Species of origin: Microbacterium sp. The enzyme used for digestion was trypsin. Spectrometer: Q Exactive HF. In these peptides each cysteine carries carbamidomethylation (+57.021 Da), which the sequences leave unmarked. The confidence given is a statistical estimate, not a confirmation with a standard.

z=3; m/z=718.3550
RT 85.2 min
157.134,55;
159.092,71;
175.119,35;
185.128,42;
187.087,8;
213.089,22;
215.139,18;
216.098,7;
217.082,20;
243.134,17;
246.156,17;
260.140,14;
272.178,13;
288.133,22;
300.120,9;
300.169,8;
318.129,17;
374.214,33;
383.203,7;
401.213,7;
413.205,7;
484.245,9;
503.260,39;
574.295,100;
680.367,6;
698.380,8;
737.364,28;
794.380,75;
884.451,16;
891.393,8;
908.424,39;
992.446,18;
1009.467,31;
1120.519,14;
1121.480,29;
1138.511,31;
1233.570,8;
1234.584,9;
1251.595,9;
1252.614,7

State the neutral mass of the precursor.
The m/z less the proton mass (1.00728), all multiplied by 3, is 2152.043 Da.

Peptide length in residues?
The peptide has 19 residues.

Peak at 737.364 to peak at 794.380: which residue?
Delta = 57.016; match: glycine (G) (residue mass 57.021).

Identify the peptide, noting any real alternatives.
- LASETLTWLETNGYAEQAR, 0.99

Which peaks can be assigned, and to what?
175.12 → y1
246.16 → y2
374.21 → y3
503.26 → y4
574.30 → y5
737.36 → y6
794.38 → y7
908.42 → y8
1009.47 → y9
1138.51 → y10
1251.60 → y11
185.13 → b2
891.39 → y8-17
992.45 → y9-17
1121.48 → y10-17
484.25 → b5-18
884.45 → b8-18
157.13 → a2
215.14 → internal TL
216.10 → internal TN
217.08 → internal SE
243.13 → internal LE
260.14 → internal TW-28
272.18 → internal WL-28
288.13 → internal TW
300.12 → internal SET-18
300.17 → internal WL
318.13 → internal SET
159.09 → W immonium

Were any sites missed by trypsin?
No.